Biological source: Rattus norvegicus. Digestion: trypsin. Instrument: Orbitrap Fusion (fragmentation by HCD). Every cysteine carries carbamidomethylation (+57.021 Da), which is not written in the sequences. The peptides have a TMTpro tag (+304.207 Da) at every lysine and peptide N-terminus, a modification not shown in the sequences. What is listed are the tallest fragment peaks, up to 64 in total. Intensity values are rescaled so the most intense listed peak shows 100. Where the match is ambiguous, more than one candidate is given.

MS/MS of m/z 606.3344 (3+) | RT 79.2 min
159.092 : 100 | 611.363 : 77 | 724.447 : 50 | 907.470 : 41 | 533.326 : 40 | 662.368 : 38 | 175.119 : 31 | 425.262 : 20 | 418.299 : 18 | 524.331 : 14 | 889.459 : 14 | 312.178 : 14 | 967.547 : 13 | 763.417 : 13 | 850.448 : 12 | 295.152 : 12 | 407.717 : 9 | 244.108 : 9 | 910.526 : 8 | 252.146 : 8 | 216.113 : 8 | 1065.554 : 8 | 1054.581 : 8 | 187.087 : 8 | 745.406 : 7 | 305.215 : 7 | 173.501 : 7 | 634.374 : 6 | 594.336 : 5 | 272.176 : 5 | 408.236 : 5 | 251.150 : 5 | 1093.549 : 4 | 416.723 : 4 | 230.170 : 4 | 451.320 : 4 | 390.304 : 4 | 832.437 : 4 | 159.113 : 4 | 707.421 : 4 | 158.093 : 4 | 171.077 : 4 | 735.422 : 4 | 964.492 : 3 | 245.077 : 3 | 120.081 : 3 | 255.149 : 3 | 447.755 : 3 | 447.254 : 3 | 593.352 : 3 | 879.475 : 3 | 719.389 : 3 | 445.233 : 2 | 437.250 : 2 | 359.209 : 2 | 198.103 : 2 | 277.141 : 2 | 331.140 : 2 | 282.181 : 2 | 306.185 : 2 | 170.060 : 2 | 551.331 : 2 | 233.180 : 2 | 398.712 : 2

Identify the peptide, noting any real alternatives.
#1 LDETSGWLSVLHR 99%

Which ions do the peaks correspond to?
mz,ion
158.09,y1-NH3
159.09,immonium W
175.12,y1
216.11,internal GW-CO
244.11,internal GW
245.08,internal DE
251.15,internal LH
295.15,y2-NH3
305.22,intact tag
306.19,y5++
312.18,y2
331.14,internal SGW
390.30,a1
408.24,y3-NH3
418.30,b1
425.26,y3
437.25,internal SVLH
447.25,y7-NH3++
447.76,y7-NH3++ M+1
524.33,y4
533.33,b2
593.35,y5-H2O
594.34,y5-NH3
611.36,y5
634.37,a3
662.37,b3
707.42,y6-NH3
724.45,y6
735.42,a4
745.41,b4-H2O
763.42,b4
832.44,b5-H2O
850.45,b5
879.48,a6
889.46,b6-H2O
907.47,b6
910.53,y7
967.55,y8
1054.58,y9
1065.55,a7
1093.55,b7

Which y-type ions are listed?
y1, y2, y3, y4, y5, y6, y7, y8 and y9.

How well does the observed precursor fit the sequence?
The expected m/z is 606.3341, making the error +0.5 ppm.

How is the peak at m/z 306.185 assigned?
m/z 306.185 is assigned as y5++, that is, the last 5 residues (SVLHR), charge 2+.

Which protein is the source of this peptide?
Protocadherin 7 (Pcdh7, A0A8I6AB03), residues 360 to 372.